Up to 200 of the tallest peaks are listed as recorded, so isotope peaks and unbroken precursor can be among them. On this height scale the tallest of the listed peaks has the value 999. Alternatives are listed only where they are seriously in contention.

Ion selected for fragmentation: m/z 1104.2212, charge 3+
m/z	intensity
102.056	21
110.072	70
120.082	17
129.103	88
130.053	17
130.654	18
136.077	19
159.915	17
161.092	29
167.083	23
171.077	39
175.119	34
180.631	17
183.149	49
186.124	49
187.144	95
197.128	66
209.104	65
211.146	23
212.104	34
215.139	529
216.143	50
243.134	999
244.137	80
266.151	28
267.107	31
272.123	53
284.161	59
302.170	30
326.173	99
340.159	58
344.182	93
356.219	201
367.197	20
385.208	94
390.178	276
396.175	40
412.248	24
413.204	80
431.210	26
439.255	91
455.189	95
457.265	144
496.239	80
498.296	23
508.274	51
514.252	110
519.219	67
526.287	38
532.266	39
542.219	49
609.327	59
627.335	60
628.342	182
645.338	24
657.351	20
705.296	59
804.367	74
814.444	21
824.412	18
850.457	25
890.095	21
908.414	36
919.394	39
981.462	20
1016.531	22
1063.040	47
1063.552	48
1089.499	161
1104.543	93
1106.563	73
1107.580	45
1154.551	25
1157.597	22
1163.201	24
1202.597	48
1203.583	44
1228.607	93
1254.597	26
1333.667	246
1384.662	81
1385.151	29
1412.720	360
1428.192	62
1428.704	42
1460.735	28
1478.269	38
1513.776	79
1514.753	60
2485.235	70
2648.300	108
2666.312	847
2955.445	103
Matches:
  LEITSTPNQDSPLSEGKTPILGLDVWEHAY | 99%
Formula: C148H228N36O50 | Monoisotopic mass: 3309.6405 Da | Mass error: +0.4 ppm | Intensity explained: 73% | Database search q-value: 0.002 | Protein's organism: Bacillus subtilis | Cleavage: one end was not made by the enzyme
Ion assignments: 102.056 imm. E | 110.072 imm. H | 136.077 imm. Y | 183.149 PL-CO internal | 186.124 GK internal | 209.104 HA internal | 211.146 PL internal | 212.104 PN internal | 215.139 a2 | 216.143 a2 isotope | 243.134 b2 | 244.137 b2 isotope | 267.107 EH internal | 284.161 ITS-H2O internal | 302.170 ITS internal | 326.173 EIT-H2O internal | 340.159 PNQ internal | 344.182 EIT internal | 356.219 b3 | 385.208 SPLS internal | 390.178 y3 | 413.204 DSPL internal | 431.210 EITS internal | 439.255 b4-H2O | 455.189 PNQD internal | 457.265 b4 | 519.219 y4 | 526.287 b5-H2O | 542.219 PNQDS internal | 627.335 b6-H2O | 645.338 b6 | 705.296 y5 | 804.367 y6 | 919.394 y7 | 1063.040 y19 2+ | 1089.499 y9 | 1106.563 y20 2+ | 1202.597 y10 | 1333.667 y24 2+ | 1412.720 y12 | 1513.776 y13 | 2648.300 y24-H2O | 2666.312 y24 | 2955.445 y27

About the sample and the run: The sample is from Bacillus subtilis subsp. subtilis str. 168. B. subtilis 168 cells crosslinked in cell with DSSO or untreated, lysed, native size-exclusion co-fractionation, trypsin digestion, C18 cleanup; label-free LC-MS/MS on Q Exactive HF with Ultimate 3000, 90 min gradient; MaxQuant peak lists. Sample conditions: strain: 168. Digestion of the proteins employed trypsin.